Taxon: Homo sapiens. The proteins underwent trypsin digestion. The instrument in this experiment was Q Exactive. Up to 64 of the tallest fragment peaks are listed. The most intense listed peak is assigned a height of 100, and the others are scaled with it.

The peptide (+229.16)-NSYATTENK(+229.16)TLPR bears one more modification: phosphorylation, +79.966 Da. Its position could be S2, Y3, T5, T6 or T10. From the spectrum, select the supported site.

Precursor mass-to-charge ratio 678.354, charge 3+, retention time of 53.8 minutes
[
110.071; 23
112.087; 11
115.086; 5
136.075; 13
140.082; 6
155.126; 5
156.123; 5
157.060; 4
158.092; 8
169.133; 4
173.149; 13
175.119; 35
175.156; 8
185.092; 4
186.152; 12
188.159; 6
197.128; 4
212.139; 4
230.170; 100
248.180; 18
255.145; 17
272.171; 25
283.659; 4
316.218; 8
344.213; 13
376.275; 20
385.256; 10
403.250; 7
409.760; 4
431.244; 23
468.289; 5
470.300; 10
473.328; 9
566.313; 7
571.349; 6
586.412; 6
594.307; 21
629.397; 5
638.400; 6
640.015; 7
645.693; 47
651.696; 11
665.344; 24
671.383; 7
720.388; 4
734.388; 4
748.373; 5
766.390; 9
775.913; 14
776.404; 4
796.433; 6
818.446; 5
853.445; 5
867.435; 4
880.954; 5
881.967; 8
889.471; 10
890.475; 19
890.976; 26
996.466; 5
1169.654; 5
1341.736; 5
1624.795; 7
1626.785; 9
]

The site is T10, and the peptide is written (+229.16)-NSYATTENK(+229.16)T(+79.97)LPR. The evidence from b9++ at 734.388 and b6 at 867.435 fits T10 and not T6. There is a fit between b9++ at 734.388, b5 at 766.390 and b6 at 867.435 and T10, and none between b9++ at 734.388, b5 at 766.390 and b6 at 867.435 and T5. b3 at 594.307, b4 at 665.344 and b5 at 766.390 can be explained by T10 but not by Y3.

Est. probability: 99%
Fragment ions: imm(R-NH3) (112.087), imm(Y) (136.075), y1-NH3 (158.092), y1 (175.119), tag ion (230.170), y2-NH3 (255.145), y2 (272.171), a1 (316.218), b1 (344.213), y3 (385.256), a2 (403.250), b2 (431.244), y4-H3PO4 (468.289), y6-H3PO4++ (470.300), a3 (566.313), b3 (594.307), p-H3PO4+++ (645.693), b4 (665.344), y10-H3PO4++ (671.383), b9++ (734.388), b5-H2O (748.373), b5 (766.390), b10-H3PO4++ (775.913), y12-H3PO4++ (796.433), b6 (867.435)